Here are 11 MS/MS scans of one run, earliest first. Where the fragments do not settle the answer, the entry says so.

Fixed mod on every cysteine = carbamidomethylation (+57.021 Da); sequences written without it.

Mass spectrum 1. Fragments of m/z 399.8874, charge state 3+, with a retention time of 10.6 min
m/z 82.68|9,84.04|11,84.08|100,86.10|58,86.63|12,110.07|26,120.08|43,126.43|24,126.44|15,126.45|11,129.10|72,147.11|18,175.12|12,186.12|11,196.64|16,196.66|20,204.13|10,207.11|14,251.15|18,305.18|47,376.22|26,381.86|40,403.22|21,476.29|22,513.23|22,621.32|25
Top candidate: KISFTGSTATGK (firm)
Peak identities: K-17 immonium (84.08) | y1-18 (129.10) | L/I immonium (86.10) | y3 (305.18) | F immonium (120.08) | y4 (376.22) | y7 (621.32) | b4 (476.29) | y1 (147.11) | y2-18 (186.12) | y2 (204.13)

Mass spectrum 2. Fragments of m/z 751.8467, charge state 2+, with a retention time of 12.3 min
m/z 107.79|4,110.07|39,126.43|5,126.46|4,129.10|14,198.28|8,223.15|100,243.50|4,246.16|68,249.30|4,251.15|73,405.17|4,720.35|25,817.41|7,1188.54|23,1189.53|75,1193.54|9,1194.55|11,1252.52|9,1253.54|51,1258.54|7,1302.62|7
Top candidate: HIGCAM(ox)SGLQADAR (tentative)
Peak identities: a2 (223.15) | b2 (251.15) | y2 (246.16) | H immonium (110.07) | y12-64 (1188.54) | b12-64 iso1 (1194.55) | y12 (1252.52) | b12-64 (1193.54) | y8 (817.41)

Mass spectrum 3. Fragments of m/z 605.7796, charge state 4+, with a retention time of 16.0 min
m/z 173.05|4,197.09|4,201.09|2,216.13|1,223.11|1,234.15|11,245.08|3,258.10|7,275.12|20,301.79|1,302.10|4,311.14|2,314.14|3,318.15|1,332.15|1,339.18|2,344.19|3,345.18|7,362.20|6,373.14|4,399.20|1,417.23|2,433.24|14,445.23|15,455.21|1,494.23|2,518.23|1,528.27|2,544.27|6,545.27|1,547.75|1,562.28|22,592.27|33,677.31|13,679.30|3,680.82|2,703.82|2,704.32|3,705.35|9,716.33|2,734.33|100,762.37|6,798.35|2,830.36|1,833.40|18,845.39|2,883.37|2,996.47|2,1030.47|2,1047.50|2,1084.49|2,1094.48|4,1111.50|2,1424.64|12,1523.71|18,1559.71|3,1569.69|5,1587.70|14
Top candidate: HHGIM(ox)IGM(ox)GQKDSYVGDEAQSK (firm)
Peak identities: y7 (734.33) | b5 (592.27) | y5 (562.28) | b2 (275.12) | b14-64 (1523.71) | y8 (833.40) | b4 (445.23) | y4 (433.24) | b14 (1587.70) | y6 (677.31) | b13 (1424.64) | y2 (234.15) | b6 (705.35) | y3-17 (345.18) | b7 (762.37) | y3 (362.20) | y5-18 (544.27) | b14-18 (1569.69) | int. GDEA (373.14) | b10 (1094.48) | int. GDE (302.10) | a14 (1559.71) | y3-18 (344.19) | int. DE (245.08) | b13-17^2 (704.32) | b3-18 (314.14) | y7-18 (716.33) | int. KDSY (494.23) | int. EA (201.09) | b5-64 (528.27) | a4 (417.23) | b13-18^2 (703.82) | y9 (996.47) | b10^2 (547.75) | b8^2 (455.21) | b3 (332.15) | y2-18 (216.13) | int. GIM(ox) (318.15)

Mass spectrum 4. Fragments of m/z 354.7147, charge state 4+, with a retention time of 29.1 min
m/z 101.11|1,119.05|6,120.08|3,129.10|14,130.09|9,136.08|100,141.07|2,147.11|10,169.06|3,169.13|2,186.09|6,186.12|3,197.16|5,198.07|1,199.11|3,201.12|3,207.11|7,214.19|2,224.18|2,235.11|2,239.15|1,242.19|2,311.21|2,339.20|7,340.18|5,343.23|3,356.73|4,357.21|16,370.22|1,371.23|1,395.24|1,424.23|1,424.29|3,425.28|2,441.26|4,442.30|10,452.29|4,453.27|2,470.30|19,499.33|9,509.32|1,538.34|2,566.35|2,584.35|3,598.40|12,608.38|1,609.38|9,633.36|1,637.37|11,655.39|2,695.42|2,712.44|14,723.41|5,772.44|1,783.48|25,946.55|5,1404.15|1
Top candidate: KLDLYANVRPVK (firm)
Peak identities: Y immonium (136.08) | y7 (783.48) | b4 (470.30) | b3 (357.21) | y1-18 (129.10) | y6 (712.44) | y5 (598.40) | y1 (147.11) | a4 (442.30) | y1-17 (130.09) | y4 (499.33) | b3-18 (339.20) | int. YA-28 (207.11) | int. AN (186.09) | y8 (946.55) | b3-17 (340.18) | y6^2 (356.73) | int. ANVR (441.26) | b4-18 (452.29) | y3 (343.23) | b2-18 (224.18) | y6-17 (695.42) | int. YA (235.11) | a2 (214.19) | b4-17 (453.27) | b2 (242.19) | int. NVR (370.22) | b5 (633.36) | a1 (101.11)

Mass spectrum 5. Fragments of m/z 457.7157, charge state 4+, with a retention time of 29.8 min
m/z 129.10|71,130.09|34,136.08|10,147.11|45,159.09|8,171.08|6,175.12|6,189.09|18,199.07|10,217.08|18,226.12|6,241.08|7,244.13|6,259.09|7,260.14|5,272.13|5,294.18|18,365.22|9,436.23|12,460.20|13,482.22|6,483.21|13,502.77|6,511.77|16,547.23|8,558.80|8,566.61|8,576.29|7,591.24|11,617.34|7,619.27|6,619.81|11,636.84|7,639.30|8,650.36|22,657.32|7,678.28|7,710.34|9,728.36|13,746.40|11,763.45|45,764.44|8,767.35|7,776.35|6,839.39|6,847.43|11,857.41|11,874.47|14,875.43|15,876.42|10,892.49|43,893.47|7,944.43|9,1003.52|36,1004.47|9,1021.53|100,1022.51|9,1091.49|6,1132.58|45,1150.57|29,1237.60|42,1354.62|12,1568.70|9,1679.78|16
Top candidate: MKDTDSEEEIREAFK (firm)
Peak identities: y8 (1021.53) | y1-18 (129.10) | y1 (147.11) | y6 (763.45) | y9-18 (1132.58) | y7 (892.49) | y10 (1237.60) | y8-18 (1003.52) | y1-17 (130.09) | y9 (1150.57) | y5 (650.36) | int. DT (217.08) | y2 (294.18) | int. DT-28 (189.09) | y14-17 (1679.78) | y7-18 (874.47) | int. KDTD (460.20) | b5 (591.24) | int. DT-18 (199.07) | y13 (1568.70) | y3 (365.22) | int. EE (259.09) | b6 (678.28) | int. EE-18 (241.08) | int. KD (244.13) | b2 (260.14)

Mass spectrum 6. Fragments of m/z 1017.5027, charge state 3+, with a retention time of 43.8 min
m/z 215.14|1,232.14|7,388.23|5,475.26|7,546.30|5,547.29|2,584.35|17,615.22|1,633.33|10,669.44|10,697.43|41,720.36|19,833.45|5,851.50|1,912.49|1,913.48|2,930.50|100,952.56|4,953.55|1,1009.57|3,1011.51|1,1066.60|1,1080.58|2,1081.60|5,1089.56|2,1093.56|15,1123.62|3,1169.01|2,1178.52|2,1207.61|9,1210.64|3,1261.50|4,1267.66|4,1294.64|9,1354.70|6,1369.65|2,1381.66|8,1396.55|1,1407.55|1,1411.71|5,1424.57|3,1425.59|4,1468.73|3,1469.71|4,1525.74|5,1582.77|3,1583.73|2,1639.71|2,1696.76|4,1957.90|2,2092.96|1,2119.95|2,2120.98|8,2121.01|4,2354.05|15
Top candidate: LTVNRIPGTGGGSGSGGGGSSSNYPLSSASGVGR (firm)
Peak identities: y10 (930.50) | b6 (697.43) | y8 (720.36) | b5 (584.35) | y28 (2354.05) | y11 (1093.56) | y7 (633.33) | a6 (669.44) | y13 (1294.64) | y12 (1207.61) | y14 (1381.66) | y2 (232.14) | y5 (475.26) | b15 (1354.70) | y6 (546.30) | y9 (833.45) | b18 (1525.74) | b16 (1411.71) | y4 (388.23) | b14 (1267.66) | y19 (1696.76) | b24 (2121.01) | b9 (952.56) | b12 (1123.62) | b17 (1468.73) | b13 (1210.64) | b10 (1009.57) | b19 (1582.77) | y11^2 (547.29) | y10-17 (913.48) | y28-17^2 (1169.01) | b23 (1957.90) | prec-18^3 (1011.51) | y10-18 (912.49) | b2 (215.14) | b11 (1066.60) | b8 (851.50)

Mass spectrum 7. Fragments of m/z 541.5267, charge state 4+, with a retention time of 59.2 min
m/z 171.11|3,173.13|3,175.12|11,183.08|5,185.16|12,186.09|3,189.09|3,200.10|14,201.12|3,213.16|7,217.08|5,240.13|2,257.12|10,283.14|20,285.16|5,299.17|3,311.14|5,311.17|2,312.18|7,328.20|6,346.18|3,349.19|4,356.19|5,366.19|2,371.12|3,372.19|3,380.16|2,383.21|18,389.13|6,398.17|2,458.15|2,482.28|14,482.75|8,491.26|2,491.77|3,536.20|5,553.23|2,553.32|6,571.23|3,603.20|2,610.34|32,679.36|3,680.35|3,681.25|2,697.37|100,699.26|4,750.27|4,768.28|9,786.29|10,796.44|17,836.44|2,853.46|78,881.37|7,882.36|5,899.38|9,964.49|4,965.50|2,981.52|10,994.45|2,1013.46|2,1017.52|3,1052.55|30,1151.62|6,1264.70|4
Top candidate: YFSEGDSILVAQGVSGAVAHR (firm)
Peak identities: y7 (697.37) | y9 (853.46) | y6 (610.34) | y11 (1052.55) | a2 (283.14) | y3 (383.21) | y8 (796.44) | int. AQ (200.10) | y4 (482.28) | int. LV-28 (185.16) | y1 (175.12) | int. AQG (257.12) | y10 (981.52) | b7 (786.29) | b8 (899.38) | b7-18 (768.28) | y10-17^2 (482.75) | y2 (312.18) | int. LV (213.16) | b8-18 (881.37) | y5 (553.32) | y12 (1151.62) | int. SEGD (389.13) | int. VAQG (356.19) | b2 (311.14) | int. SE (217.08) | y9^3 (285.16) | b6 (699.26) | y13 (1264.70) | y10-17 (964.49) | y7^2 (349.19) | int. SE-28 (189.09) | int. VA (171.11) | int. SI-28 (173.13) | int. QG (186.09) | int. SI (201.12) | y7-18 (679.36) | y7-17 (680.35) | int. VAQ (299.17) | int. QGVS (372.19) | b9-18 (994.45) | y3-17 (366.19) | b6-18 (681.25) | b3 (398.17) | b3-18 (380.16) | y9-17 (836.44) | y10^2 (491.26)

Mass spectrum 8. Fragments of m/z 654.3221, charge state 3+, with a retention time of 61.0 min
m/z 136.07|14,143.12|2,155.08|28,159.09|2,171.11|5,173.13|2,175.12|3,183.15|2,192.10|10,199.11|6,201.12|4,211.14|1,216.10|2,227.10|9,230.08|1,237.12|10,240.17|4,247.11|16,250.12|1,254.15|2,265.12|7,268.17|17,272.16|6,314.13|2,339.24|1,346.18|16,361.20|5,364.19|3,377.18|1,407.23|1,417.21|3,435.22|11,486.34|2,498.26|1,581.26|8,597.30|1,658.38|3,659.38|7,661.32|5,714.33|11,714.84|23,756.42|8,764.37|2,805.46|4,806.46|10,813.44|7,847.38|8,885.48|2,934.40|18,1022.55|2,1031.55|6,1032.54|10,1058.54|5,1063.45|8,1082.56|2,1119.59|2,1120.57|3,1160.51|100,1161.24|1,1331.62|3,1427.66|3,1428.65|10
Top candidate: YTVAVPGLPESGEYHWR (firm)
Peak identities: y9 (1160.51) | int. PG (155.08) | y7 (934.40) | int. AVP (268.17) | b2-18 (247.11) | b3-18 (346.18) | y12^2 (714.33) | b4 (435.22) | a2 (237.12) | int. PE (227.10) | y8 (1063.45) | y6 (847.38) | b2 (265.12) | int. TVA (272.16) | int. PE-28 (199.11) | y4 (661.32) | int. VA (171.11) | y2 (361.20) | int. TV (201.12) | b3 (364.19) | y1 (175.12) | b4-18 (417.21) | y12 (1427.66) | int. VA-28 (143.12) | W immonium (159.09) | int. TV-28 (173.13) | int. VPG (254.15) | int. LP-28 (183.15) | int. PES (314.13) | y3 (498.26) | a4 (407.23) | int. LP (211.14)

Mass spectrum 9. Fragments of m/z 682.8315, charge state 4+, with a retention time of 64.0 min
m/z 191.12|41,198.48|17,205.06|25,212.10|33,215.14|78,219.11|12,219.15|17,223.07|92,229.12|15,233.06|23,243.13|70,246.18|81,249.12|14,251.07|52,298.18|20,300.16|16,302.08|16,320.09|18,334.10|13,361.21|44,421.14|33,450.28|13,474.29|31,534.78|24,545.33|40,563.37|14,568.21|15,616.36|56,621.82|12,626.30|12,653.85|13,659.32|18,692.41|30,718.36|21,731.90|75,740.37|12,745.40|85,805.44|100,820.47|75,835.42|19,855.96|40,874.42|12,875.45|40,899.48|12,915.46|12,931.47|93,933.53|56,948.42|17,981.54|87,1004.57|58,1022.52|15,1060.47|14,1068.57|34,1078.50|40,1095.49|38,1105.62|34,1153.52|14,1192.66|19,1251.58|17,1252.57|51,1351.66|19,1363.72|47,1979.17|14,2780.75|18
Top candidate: LEEEGKDFFVGVQTAM(ox)GEEAAIDVK (firm)
Peak identities: y9 (931.47) | y7 (745.40) | y2 (246.18) | a2 (215.14) | b2 (243.13) | y6 (616.36) | y3 (361.21) | y10 (1078.50) | y5 (545.33) | b9 (1095.49) | y4 (474.29) | b8 (948.42) | b11 (1251.58) | int. AID (300.16) | int. M(ox)GE (334.10) | b11^2 (626.30)

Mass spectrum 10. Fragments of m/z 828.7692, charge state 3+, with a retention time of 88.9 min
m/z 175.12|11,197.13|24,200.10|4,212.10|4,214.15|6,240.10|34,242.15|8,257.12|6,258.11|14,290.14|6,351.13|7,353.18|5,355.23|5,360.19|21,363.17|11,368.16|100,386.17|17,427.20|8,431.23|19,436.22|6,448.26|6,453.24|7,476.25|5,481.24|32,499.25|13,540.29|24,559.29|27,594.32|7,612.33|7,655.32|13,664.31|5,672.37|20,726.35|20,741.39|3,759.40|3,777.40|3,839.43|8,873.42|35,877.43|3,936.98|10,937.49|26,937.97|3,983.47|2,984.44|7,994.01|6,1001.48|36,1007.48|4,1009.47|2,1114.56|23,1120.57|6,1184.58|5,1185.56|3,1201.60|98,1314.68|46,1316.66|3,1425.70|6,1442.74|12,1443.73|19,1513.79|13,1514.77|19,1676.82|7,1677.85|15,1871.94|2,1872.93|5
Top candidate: EQQLLPVYAQISLQFADLHDR (firm)
Peak identities: b3-18 (368.16) | y10 (1201.60) | y11 (1314.68) | y8 (1001.48) | y7 (873.42) | b2-18 (240.10) | b4-18 (481.24) | int. PVYAQ (559.29) | y4 (540.29) | int. PV (197.13) | y9 (1114.56) | int. PVY (360.19) | y6 (726.35) | int. PVYAQI (672.37) | int. PVYA (431.23) | b3 (386.17) | b2 (258.11) | y13 (1513.79) | y5 (655.32) | b4 (499.25) | y12 (1442.74) | y1 (175.12) | int. YAQ (363.17) | y16^2 (936.98) | int. QL (242.15) | y3 (427.20) | y14 (1676.82) | b5 (612.33) | b5-18 (594.32) | y2 (290.14) | y12-17 (1425.70) | int. QQ (257.12) | int. QL-28 (214.15) | int. QLL (355.23) | int. YAQI (476.25) | y10-17 (1184.58) | int. AQ (200.10) | y8-18 (983.47)

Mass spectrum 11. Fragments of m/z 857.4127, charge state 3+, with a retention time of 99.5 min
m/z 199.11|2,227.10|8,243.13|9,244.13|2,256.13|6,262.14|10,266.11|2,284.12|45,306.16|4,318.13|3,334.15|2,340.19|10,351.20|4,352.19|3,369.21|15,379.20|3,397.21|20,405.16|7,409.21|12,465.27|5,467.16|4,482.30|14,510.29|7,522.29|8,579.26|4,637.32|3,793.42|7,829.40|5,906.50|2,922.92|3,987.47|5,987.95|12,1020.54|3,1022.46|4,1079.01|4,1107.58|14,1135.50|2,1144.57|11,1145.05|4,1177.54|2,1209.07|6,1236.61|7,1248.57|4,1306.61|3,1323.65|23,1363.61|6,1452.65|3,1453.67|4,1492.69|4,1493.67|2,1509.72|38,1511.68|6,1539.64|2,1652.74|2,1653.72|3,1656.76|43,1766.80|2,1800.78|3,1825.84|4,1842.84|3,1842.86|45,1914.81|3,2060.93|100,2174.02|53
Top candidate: GPELLSMWFGESESNIRDIFDK (firm)
Peak identities: y17 (2060.93) | y18 (2174.02) | b3 (284.12) | y15 (1842.86) | y14 (1656.76) | y13 (1509.72) | y11 (1323.65) | b4 (397.21) | a4 (369.21) | y9 (1107.58) | a5 (482.30) | y3 (409.21) | int. PEL (340.19) | y2 (262.14) | int. EL (243.13) | y4 (522.29) | int. PE (227.10) | int. SMW (405.16) | y6 (793.42) | b5 (510.29) | y10 (1236.61) | a3 (256.13) | y21-17^2 (1248.57) | y15-17 (1825.84) | y17-17^2 (1022.46) | y18-17^2 (1079.01) | y13-17 (1492.69) | y11-17 (1306.61) | y5 (637.32) | y8 (1020.54) | b4-18 (379.20) | int. MW (318.13) | y2-18 (244.13) | int. PE-28 (199.11) | y7 (906.50) | b3-18 (266.11)

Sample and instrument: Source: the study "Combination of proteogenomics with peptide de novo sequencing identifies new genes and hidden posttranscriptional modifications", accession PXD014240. Organism(s): Sordaria macrospora. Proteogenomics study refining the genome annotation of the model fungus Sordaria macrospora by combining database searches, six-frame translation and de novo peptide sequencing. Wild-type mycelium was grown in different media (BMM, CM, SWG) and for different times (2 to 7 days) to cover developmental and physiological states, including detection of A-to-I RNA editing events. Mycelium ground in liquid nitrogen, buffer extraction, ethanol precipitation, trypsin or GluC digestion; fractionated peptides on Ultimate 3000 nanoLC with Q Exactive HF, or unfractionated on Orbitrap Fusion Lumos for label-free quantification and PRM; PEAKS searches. The sample: strain: R19027 (wild type); genotype: wild type; genome: PRJNA391581; material: mycelium; time: 7 days; medium: BMM liquid medium; method: trypsin digestion, pH 8. For digestion, trypsin was used.